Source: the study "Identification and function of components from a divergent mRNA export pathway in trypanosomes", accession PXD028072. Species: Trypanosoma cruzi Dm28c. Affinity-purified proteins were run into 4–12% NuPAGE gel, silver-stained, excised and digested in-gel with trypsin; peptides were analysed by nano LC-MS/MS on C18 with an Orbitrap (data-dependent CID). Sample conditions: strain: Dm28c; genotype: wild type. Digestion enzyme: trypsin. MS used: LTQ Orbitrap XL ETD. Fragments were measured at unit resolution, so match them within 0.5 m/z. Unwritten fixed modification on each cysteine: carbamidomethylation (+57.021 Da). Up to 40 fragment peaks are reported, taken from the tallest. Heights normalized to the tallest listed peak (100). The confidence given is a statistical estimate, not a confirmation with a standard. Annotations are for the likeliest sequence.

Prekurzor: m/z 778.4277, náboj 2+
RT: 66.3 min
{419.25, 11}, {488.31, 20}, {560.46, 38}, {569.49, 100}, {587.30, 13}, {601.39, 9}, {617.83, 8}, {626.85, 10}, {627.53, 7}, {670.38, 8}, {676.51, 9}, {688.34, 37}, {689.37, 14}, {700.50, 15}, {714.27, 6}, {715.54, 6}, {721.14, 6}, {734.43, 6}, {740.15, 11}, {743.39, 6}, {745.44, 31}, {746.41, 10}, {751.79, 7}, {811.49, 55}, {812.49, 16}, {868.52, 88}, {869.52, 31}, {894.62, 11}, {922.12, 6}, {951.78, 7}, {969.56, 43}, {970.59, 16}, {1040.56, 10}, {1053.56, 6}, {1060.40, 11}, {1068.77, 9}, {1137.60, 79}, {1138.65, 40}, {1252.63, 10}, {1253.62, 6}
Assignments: 488.31 y4 | 601.39 y5 +I | 811.49 y7 +PI | 868.52 y8 +G | 969.56 y9 +T | 1040.56 y10 +A | 1137.60 y11 +P | 569.49 y11^2+ | 1252.63 y12 +D | 626.85 y12^2+ | 700.50 y13^2+ +F | 419.25 b4 | 587.30 b6 +PA | 688.34 b7 +T | 745.44 b8 +G | 560.46 y11-18^2+ | 617.83 y12-18^2+ | 670.38 b7-18 | 689.37 b7 M+1 | 746.41 b8 M+1 | 812.49 y7 M+1 | 869.52 y8 M+1 | 970.59 y9 M+1 | 1138.65 y11 M+1 | 1253.62 y12 M+1
Best match: GVFDPATGPIIEALR
How sure: high, 99%
Share of listed intensity explained: 86%; Backbone bonds with an ion: 9 of 14; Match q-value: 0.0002; From protein: FAD-binding FR-type domain-containing protein (TCDM_07893, V5ATK8); Measured neutral mass: 1554.841 Da; Residues whose order the peaks leave open: G1-V2, P9-I10, E12-R15